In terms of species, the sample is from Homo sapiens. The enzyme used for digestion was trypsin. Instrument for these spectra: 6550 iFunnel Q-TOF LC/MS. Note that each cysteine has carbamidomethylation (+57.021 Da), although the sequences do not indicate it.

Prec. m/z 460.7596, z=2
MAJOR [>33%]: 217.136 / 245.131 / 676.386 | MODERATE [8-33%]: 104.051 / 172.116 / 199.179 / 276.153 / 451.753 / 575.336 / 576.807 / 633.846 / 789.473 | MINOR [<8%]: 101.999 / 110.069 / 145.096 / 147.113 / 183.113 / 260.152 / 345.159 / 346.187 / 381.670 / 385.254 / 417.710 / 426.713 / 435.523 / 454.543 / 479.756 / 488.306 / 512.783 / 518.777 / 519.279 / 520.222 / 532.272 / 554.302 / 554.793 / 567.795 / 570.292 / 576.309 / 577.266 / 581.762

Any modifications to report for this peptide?
No.

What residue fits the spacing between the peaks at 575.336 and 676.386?
The separation is 101.050, consistent with threonine (T) at residue mass 101.048.

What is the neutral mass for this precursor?
Neutral mass = 2 × (m/z − 1.00728) = 919.505 Da.

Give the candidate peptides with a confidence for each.
MITSVLEK
Confidence in the match: 0.99
Lower-ranked matches: n/a

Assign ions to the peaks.
104.051 imm(M), 147.113 y1, 217.136 a2, 245.131 b2, 276.153 y2, 451.753 precursor-H2O++, 488.306 y4, 532.272 b5, 575.336 y5, 676.386 y6, 789.473 y7

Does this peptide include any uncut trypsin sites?
The peptide contains none.

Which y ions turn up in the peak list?
y1, y2, y4, y5, y6 and y7.

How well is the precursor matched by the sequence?
The expected m/z is 460.7597, making the error -0.2 ppm.